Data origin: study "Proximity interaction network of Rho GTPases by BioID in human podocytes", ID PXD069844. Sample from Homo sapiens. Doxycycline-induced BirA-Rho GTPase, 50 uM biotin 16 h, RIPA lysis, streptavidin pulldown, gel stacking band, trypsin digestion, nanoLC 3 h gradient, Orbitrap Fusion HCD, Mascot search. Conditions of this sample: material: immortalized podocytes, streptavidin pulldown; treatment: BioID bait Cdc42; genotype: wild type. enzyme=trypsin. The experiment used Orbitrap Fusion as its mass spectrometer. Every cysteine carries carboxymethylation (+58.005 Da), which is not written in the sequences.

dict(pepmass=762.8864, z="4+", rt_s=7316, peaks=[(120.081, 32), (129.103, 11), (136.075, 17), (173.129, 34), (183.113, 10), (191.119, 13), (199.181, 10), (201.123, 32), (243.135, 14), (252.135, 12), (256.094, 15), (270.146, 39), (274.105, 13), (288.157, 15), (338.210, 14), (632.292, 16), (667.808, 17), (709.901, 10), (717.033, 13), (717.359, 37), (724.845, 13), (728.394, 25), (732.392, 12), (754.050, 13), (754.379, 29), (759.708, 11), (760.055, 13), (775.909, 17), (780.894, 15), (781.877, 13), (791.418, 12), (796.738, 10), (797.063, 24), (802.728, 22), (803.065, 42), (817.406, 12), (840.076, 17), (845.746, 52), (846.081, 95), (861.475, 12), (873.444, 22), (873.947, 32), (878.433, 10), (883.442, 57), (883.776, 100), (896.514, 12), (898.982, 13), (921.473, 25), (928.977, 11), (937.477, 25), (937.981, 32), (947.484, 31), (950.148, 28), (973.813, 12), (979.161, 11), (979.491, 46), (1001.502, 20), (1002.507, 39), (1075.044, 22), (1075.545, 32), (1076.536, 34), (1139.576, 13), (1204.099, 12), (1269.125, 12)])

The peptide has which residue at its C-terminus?
Arginine, symbol R.

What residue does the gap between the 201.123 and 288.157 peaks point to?
A difference of 87.034 is observed; it matches serine (S), residue mass 87.032.

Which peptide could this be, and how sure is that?
- ISSLLEEQFQQGKLLACIASRPGQCGR (high, 99%)

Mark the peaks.
632.29	y11++
667.81	y12++
780.89	y14++
873.44	y16++
937.48	y17++
1001.50	y18++
1075.04	y19++
717.03	y19+++
759.71	y20+++
802.73	y21+++
845.75	y22+++
883.44	y23+++
950.15	y25+++
979.16	y26+++
201.12	b2
288.16	b3
928.98	y17-NH3++
183.11	b2-H2O
270.15	b3-H2O
173.13	a2
120.08	imm. F
803.07	y21+++ isotope
846.08	y22+++ isotope
873.95	y16++ isotope
883.78	y23+++ isotope
937.98	y17++ isotope
1075.55	y19++ isotope

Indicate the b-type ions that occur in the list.
b2 and b3.

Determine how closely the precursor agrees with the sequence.
The calculated m/z equals 762.8865; accordingly, the error equals -0.1 ppm.